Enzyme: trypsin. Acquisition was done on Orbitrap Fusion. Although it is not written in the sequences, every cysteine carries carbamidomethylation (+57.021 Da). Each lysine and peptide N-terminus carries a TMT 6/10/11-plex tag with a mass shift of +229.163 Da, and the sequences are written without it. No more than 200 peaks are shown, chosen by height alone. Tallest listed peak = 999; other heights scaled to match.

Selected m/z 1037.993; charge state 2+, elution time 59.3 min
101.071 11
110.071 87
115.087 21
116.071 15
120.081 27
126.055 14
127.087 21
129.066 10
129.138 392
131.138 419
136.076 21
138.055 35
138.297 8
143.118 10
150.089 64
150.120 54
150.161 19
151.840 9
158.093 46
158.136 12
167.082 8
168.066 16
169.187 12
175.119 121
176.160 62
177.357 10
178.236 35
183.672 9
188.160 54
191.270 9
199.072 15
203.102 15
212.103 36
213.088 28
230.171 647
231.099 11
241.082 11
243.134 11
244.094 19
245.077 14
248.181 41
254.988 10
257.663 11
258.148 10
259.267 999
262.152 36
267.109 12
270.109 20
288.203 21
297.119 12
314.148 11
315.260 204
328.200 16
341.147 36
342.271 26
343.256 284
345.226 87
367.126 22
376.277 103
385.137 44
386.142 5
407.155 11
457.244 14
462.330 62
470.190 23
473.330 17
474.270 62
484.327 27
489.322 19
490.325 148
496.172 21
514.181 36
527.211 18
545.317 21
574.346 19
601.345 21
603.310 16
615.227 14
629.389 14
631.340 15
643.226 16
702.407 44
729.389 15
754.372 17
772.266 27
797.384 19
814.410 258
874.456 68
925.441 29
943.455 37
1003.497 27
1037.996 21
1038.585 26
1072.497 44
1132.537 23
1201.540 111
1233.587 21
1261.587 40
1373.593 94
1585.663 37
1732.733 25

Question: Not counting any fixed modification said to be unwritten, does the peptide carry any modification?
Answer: Yes, report deamidation on N4.

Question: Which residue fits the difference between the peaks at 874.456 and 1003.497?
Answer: The spacing of 129.041 matches glutamate (E), whose residue mass is 129.043.

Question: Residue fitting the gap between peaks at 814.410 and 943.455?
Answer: The interval measures 129.045 and matches glutamate (E), residue mass 129.043.

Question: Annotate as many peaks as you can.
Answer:
120.081: F immonium
129.138: reporter ion
131.138: reporter ion
158.093: y1-NH3
175.119: y1
230.171: tag ion
270.109: internal PN[Deamidated]G
288.203: y2
315.260: a1
328.200: y3-NH3
341.147: internal EPN
343.256: b1
345.226: y3
385.137: internal PN[Deamidated]GD
386.142: internal PN[Deamidated]GD+i
457.244: y4-NH3
462.330: a2
470.190: internal EEPN
474.270: y4
490.325: b2
514.181: internal PN[Deamidated]GDE
527.211: internal PNEEG
603.310: y5
643.226: internal PN[Deamidated]GDEE
702.407: b4
797.384: y7-NH3
814.410: y7
874.456: b6
925.441: y8-H2O
943.455: y8
1003.497: b7
1037.996: p^2
1072.497: y9
1132.537: b8
1201.540: y10
1233.587: a9
1261.587: b9
1373.593: y12
1585.663: y14
1732.733: y15

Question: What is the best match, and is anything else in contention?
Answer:
1. IFPN[Deamidated]GDEEEPNEEGLR (prob. 0.98)

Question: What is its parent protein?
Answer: Aryl-phospho-beta-D-glucosidase BglH (bglH, P40740), residues 92 to 107.

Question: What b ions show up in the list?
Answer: b1, b2, b4, b6, b7, b8 and b9.